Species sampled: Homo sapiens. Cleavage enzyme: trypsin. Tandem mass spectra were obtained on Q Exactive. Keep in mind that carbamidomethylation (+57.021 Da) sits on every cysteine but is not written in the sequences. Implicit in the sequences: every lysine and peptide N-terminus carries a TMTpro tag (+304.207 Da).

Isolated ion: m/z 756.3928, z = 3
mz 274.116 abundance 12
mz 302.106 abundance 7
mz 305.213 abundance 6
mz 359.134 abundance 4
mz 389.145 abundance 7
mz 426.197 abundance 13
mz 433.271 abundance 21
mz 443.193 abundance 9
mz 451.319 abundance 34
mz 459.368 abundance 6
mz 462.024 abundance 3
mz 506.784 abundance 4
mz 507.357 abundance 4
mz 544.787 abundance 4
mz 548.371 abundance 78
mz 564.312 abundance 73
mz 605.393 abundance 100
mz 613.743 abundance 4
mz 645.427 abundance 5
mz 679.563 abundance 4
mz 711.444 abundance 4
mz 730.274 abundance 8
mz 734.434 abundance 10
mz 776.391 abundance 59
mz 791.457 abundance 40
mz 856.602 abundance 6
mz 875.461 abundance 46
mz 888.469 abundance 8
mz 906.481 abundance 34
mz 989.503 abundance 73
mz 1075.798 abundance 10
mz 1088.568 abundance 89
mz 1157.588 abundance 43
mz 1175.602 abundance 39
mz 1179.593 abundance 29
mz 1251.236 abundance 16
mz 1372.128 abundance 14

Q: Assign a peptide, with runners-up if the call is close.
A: QMPDVNVSWDGEGPK (prob. 99%)

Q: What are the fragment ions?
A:
int(SW)	274.116
cleaved tag	305.213
int(WDG)	359.134
int(SWD)	389.145
int(PDVN)	426.197
b1	433.271
int(MPDV)	443.193
y1	451.319
y2	548.371
b2	564.312
y3	605.393
y4	734.434
b4	776.391
y5	791.457
b5	875.461
y6-H2O	888.469
y6	906.481
b6	989.503
b7	1088.568
b8-H2O	1157.588
b8	1175.602
y8	1179.593